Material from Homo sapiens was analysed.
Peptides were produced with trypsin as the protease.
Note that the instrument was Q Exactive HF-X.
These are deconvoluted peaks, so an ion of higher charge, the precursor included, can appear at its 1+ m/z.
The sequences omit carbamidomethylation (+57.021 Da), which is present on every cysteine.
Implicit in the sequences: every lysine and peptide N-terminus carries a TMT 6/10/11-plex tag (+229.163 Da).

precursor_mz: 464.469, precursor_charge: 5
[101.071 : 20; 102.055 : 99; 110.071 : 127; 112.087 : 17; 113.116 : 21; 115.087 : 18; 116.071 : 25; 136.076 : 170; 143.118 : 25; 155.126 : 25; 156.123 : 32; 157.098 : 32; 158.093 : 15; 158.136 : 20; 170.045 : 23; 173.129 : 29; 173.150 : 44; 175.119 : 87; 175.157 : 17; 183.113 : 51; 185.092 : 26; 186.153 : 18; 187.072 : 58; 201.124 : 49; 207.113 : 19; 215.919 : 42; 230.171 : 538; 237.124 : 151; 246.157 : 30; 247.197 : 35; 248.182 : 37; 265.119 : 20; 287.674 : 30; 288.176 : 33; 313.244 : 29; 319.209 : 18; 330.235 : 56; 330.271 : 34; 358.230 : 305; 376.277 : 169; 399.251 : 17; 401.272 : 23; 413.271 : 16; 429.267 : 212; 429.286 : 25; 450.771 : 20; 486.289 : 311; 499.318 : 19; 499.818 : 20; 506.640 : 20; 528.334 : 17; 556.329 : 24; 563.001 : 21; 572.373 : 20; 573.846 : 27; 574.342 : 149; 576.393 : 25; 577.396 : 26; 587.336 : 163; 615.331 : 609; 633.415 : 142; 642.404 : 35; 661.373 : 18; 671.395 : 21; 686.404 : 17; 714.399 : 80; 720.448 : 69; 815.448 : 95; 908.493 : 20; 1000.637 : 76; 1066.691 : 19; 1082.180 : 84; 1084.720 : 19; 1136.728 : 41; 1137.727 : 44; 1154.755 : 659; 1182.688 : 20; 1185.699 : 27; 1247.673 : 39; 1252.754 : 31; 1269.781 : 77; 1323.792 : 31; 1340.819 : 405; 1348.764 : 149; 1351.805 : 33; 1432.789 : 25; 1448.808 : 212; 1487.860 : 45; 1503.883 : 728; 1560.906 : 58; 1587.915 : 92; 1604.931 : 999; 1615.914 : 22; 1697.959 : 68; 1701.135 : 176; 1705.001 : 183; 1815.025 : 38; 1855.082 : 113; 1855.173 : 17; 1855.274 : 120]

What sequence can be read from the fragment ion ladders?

The precursor's neutral mass is 2317.309 Da, given m/z 464.469 and charge 5+.

With water plus a proton (19.018) as the starting point, the y ladder from the C-terminus reads:
y1 376.277: +357.259 = K(+229.16)
y ion 1154.755: +778.478 = residues left unassigned
y ion 1269.781: +115.026 = D
y ion 1340.819: +71.038 = A
y ion 1503.883: +163.064 = Y
y ion 1604.931: +101.048 = T
The whole peptide (MH+) lies 713.38 above the last y ion, matching residues left unassigned

The b-ion series, read from the N-terminus, with a start of 1.007 (one proton):
b1 358.230: +357.223 = Q with the terminal +229.16
b2 429.267: +71.037 = A
b3 486.289: +57.022 = G
b4 615.331: +129.042 = E
b5 714.399: +99.068 = V
b6 815.448: +101.049 = T

These steps get as far as QAGEVTYAD{778.478}K, leaving the gaps open.

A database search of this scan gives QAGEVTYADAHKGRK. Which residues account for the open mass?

Gap 778.478 -> AHK[TMT6plex]GR (778.476)
Its calculated mass is 2317.311 Da, and the precursor gives 2317.309.

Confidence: confident, 99%
What each peak is:
* 376.277 = y1
* 1154.755 = y6
* 1269.781 = y7
* 1340.819 = y8
* 1503.883 = y9
* 1604.931 = y10
* 358.230 = b1
* 429.267 = b2
* 486.289 = b3
* 615.331 = b4
* 714.399 = b5
* 815.448 = b6
* 572.373 = y3-NH3
* 1066.691 = y5-NH3
* 1137.727 = y6-NH3
* 1252.754 = y7-NH3
* 1323.792 = y8-NH3
* 1587.915 = y10-NH3
* 1815.025 = y12-H2O
* 330.235 = a1
* 401.272 = a2
* 587.336 = a4
* 686.404 = a5
* 173.129 = internal VT-CO
* 183.113 = internal VT-H2O
* 187.072 = internal GE
* 201.124 = internal VT
* 237.124 = internal TY-CO
* 265.119 = internal TY
* 101.071 = immonium Q
* 102.055 = immonium E
* 110.071 = immonium H
* 112.087 = immonium R-NH3
* 136.076 = immonium Y
* 230.171 = intact tag